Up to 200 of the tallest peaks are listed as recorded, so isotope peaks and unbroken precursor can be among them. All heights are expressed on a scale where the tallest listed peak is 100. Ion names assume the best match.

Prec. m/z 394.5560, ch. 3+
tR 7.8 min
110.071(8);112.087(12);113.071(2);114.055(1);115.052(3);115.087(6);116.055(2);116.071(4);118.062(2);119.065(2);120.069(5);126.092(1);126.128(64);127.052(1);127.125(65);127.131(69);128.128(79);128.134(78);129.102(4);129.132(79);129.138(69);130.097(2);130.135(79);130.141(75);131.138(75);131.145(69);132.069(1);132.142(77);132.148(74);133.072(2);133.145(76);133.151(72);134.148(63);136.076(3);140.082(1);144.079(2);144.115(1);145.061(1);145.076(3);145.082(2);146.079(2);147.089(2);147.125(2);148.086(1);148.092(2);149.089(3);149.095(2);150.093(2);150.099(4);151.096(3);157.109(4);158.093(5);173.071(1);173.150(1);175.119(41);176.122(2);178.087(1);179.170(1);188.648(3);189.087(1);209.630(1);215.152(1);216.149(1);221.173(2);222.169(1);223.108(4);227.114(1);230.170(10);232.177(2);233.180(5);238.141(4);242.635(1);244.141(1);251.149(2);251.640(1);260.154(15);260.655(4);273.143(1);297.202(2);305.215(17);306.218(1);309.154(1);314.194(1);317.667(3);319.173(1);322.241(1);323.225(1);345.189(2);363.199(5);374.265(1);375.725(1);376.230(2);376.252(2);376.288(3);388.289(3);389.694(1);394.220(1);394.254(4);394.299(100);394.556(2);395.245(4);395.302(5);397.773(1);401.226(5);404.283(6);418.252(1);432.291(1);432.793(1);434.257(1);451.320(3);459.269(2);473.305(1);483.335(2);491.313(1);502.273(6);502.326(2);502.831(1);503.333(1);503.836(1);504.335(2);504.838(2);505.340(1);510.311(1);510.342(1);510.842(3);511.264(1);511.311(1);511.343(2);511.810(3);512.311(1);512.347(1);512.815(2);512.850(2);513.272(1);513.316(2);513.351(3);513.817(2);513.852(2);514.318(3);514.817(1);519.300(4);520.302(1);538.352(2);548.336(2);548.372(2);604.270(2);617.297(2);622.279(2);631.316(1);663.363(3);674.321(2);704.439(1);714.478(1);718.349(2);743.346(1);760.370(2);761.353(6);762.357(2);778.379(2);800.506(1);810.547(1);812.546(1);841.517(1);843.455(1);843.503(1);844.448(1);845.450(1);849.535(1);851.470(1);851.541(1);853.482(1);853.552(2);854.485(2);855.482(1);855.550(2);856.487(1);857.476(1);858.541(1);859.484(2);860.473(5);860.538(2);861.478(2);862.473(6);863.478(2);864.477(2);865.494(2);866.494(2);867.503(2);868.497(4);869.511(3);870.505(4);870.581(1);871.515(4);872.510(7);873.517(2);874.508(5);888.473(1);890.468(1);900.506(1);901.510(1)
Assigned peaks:
* 175.119 = y1
* 418.252 = y3
* 209.630 = y3(2+)
* 519.300 = y4
* 260.154 = y4(2+)
* 317.667 = y5(2+)
* 778.379 = y7
* 389.694 = y7(2+)
* 404.283 = b1
* 491.313 = b2
* 548.336 = b3
* 663.363 = b4
* 157.109 = y1-H2O
* 158.093 = y1-NH3
* 314.194 = y2-NH3
* 401.226 = y3-NH3
* 502.273 = y4-NH3
* 251.149 = y4-H2O(2+)
* 251.640 = y4-NH3(2+)
* 617.297 = y5-NH3
* 309.154 = y5-NH3(2+)
* 674.321 = y6-NH3
* 760.370 = y7-H2O
* 761.353 = y7-NH3
* 473.305 = b2-H2O
* 376.288 = a1
* 394.556 = precursor(3+)
* 345.189 = internal-TSR
* 112.087 = Imm-R-NH3
* 305.215 = whole tag
* 126.128 = reporter
* 127.125 = reporter
* 127.131 = reporter
* 128.128 = reporter
* 128.134 = reporter
* 129.132 = reporter
* 129.138 = reporter
* 130.135 = reporter
* 130.141 = reporter
* 131.138 = reporter
* 131.145 = reporter
* 132.142 = reporter
* 132.148 = reporter
* 133.145 = reporter
* 133.151 = reporter
* 134.148 = reporter
* 176.122 = y1+i
* 260.655 = y4(2+)+i
* 306.218 = whole tag+i
* 520.302 = y4+i
* 762.357 = y7-NH3+i
Peptide: [+304.2071]-VSGN[+0.9840]TSRR
Confidence: near certain, 99%
Lower-ranked matches: nothing close
Chemical formula: C41[13C]7H85N15[15N]2O17 | Share of listed intensity explained: 76% | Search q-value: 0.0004 | Protein match: Heterogeneous nuclear ribonucleoproteins C1/C2 (HNRNPC, P07910) | Position in protein: 161-168 | Observed mass: 1180.646 Da

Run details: The origin of the sample is Homo sapiens. Recorded for this sample: strain: LNCaP; material: nuclear lysate. Proteins were cut into peptides with trypsin. The spectra come from Orbitrap Exploris 480, and fragmentation was by HCD.